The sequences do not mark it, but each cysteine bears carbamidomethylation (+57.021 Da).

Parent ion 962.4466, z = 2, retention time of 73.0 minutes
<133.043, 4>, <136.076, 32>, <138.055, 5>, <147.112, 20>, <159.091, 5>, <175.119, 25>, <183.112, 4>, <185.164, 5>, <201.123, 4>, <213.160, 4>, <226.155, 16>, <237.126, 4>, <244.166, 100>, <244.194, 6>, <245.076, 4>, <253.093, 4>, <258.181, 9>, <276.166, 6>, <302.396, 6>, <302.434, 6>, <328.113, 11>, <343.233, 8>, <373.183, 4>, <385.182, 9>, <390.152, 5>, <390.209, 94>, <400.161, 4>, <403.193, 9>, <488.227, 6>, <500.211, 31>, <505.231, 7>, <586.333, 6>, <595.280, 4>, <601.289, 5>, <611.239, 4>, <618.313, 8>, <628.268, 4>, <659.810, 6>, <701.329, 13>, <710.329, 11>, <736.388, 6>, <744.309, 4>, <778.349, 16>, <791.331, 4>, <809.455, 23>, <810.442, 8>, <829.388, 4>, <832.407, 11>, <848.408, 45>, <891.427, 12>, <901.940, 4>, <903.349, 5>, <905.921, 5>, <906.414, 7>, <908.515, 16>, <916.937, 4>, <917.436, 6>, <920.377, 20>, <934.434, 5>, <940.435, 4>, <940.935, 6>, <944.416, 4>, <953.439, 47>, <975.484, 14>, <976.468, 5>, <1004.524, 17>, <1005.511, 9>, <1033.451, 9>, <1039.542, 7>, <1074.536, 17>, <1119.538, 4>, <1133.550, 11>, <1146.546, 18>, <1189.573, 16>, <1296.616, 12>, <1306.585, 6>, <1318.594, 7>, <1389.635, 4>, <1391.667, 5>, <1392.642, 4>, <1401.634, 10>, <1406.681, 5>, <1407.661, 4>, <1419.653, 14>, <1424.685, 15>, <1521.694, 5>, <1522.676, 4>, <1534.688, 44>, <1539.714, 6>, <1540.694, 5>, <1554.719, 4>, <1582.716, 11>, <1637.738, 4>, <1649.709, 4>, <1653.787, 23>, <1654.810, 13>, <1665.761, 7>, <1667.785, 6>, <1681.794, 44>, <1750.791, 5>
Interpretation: [Acetyl]-ADRDQYELLCLDNTR
Confidence: fair, 80%
Alternative assignments: anything else [speculative, 20%]
Fragment ions: 133.04 (imm C(cam)) | 136.08 (imm Y) | 175.12 (y1+) | 276.17 (y2+) | 373.18 (y3-NH3+) | 385.18 (b3+) | 390.21 (y3+) | 500.21 (b4+) | 505.23 (y4+) | 601.29 (y5-NH3+) | 611.24 (b5-NH3+) | 618.31 (y5+) | 628.27 (b5+) | 701.33 (b11-H2O++) | 710.33 (b11++) | 778.35 (y6+) | 791.33 (b6+) | 848.41 (y13++) | 891.43 (y7+) | 903.35 (b7-NH3+) | 905.92 (y14++) | 920.38 (b7+) | 953.44 (p-H2O++) | 1004.52 (y8+) | 1033.45 (b8+) | 1133.55 (y9+) | 1146.55 (b9+) | 1296.62 (y10+) | 1306.59 (b10+) | 1391.67 (a11+) | 1401.63 (b11-H2O+) | 1406.68 (y11-H2O+) | 1407.66 (y11-NH3+) | 1419.65 (b11+) | 1424.69 (y11+) | 1521.69 (y12-H2O+) | 1522.68 (y12-NH3+) | 1534.69 (b12+) | 1539.71 (y12+)

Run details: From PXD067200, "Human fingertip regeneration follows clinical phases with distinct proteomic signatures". The sample was taken from Homo sapiens. Sample details: material: wound fluid; clinical group: fingertip amputation wound; treatment: silicone finger cap. Proteolytic enzyme: trypsin. These spectra were measured on Q Exactive HF.